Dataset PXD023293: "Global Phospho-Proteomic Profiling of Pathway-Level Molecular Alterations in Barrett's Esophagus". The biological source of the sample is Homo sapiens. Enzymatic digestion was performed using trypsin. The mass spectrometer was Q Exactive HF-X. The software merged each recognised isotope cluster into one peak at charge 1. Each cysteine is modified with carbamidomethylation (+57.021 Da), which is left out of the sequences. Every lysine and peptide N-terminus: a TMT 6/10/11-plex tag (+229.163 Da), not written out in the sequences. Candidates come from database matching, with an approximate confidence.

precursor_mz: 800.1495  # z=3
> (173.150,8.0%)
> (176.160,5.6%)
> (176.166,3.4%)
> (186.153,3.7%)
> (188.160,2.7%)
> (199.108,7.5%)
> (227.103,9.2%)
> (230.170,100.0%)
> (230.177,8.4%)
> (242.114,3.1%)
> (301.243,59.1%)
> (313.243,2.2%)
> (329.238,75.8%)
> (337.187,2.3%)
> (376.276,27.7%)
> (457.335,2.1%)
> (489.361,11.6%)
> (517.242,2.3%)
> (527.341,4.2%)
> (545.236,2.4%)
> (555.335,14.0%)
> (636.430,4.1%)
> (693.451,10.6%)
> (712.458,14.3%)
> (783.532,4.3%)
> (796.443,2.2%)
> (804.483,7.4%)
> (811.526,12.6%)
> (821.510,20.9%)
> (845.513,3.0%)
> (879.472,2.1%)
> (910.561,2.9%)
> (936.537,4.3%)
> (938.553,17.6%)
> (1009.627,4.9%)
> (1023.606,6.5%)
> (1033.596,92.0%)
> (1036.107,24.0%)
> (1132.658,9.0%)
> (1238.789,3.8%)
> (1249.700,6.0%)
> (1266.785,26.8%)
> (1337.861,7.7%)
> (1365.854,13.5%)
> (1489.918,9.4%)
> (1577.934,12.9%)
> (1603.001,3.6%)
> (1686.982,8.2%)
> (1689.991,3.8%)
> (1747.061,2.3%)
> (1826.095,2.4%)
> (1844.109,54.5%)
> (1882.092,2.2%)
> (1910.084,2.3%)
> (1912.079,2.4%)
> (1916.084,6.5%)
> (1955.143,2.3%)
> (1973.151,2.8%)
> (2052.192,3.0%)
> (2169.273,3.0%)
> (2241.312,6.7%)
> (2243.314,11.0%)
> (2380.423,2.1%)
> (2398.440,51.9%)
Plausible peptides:
1. VPEPGSIKVPDQGFIK | confident, 99%
Chemical formula: C103[13C]12H187N22[15N]3O29
Precursor error: +1.1 ppm
Share of listed intensity explained: 82%
Backbone bonds with an ion: 15 of 15
Organism: Homo sapiens
Annotated peaks: 376.276 [y1 +K], 489.361 [y2 +I], 636.430 [y3 +F], 693.451 [y4 +G], 821.510 [y5 +Q], 936.537 [y6 +D], 1033.596 [y7 +P], 1132.658 [y8 +V], 1489.918 [y9 +K], 1603.001 [y10 +I], 845.513 [y11^2 +S], 1747.061 [y12 +G], 1844.109 [y13 +P], 1973.151 [y14 +E], 329.238 [b1 +V], 555.335 [b3 +PE], 796.443 [b6 +PGS], 1266.785 [b8 +IK], 1365.854 [b9 +V], 1577.934 [b11 +PD], 1910.084 [b14 +QGF], 804.483 [y5-NH3], 1826.095 [y13-H2O], 1955.143 [y14-H2O], 2052.192 [y15-H2O], 301.243 [a1], 527.341 [a3], 1238.789 [a8], 1337.861 [a9], 1882.092 [a14], 2398.440 [precursor], 199.108 [internal PE-CO], 227.103 [internal PE], 242.114 [internal PGS], 457.335 [internal KV], 545.236 [internal PDQGF], 712.458 [internal PGSIK], 811.526 [internal PGSIKV], 230.170 [whole tag]